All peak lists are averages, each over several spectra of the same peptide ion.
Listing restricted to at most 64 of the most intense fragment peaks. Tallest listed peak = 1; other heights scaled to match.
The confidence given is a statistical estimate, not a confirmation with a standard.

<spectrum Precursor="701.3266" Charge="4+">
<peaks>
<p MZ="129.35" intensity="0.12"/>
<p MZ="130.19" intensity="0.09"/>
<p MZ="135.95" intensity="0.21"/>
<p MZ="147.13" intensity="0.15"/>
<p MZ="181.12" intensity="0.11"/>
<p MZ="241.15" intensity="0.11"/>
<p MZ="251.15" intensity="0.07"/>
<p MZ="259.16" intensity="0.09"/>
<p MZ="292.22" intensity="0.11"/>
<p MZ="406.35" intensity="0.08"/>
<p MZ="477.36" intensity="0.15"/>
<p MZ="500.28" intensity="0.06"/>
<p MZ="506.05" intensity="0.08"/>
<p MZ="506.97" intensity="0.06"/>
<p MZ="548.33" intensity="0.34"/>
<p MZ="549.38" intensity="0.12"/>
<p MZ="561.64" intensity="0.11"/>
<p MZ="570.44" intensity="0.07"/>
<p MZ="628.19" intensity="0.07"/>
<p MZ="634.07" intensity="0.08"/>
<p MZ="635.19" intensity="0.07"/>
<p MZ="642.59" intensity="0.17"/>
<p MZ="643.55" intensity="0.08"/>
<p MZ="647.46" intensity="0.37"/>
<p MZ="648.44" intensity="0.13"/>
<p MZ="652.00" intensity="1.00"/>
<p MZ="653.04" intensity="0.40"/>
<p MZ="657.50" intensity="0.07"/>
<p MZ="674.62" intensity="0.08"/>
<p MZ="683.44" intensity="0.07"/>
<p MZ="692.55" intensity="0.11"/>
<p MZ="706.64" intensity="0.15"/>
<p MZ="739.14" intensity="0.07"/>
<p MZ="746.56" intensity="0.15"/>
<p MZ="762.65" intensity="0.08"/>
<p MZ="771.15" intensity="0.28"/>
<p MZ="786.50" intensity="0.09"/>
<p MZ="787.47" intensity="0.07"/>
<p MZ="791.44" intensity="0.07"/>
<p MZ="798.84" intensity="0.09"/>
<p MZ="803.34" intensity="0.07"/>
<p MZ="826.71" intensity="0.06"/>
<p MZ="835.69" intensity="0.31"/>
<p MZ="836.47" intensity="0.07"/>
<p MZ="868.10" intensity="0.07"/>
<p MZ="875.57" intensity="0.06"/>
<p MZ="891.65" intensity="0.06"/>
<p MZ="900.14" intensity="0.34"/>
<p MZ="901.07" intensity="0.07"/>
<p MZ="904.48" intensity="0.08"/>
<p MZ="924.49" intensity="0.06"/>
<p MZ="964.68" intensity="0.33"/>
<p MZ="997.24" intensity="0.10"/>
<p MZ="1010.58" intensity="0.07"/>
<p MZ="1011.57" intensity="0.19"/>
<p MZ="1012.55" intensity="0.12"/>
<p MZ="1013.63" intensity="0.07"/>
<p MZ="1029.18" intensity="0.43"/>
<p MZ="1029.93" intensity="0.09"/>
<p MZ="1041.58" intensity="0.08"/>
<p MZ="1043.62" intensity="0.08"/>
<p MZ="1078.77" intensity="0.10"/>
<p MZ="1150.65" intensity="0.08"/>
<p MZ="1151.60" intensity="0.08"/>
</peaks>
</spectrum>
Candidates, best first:
- RSAM[Oxidation]AEEIHQNQEEEEEVVAASTAK - 99%
Modified residues: oxidation on M4
Formula: C113H184N34O47S
Monoisotopic mass: 2801.2774 Da
Residues the ladder does not order: R1-E7, Q10-N11, S22-A24
Annotation:
147.13 → y1
406.35 → y4
477.36 → y5
548.33 → y6
647.46 → y7
746.56 → y8
875.57 → y9
791.44 → b7
904.48 → b8
1041.58 → b9
642.59 → b11++
706.64 → b12++
771.15 → b13++
835.69 → b14++
900.14 → b15++
964.68 → b16++
1029.18 → b17++
1078.77 → b18++
1151.60 → b10-H2O
549.38 → y6 isotope
648.44 → y7 isotope

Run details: Source species: Zea mays. The technique used to fragment the peptides was HCD. Fragment tolerance: 0.5 m/z.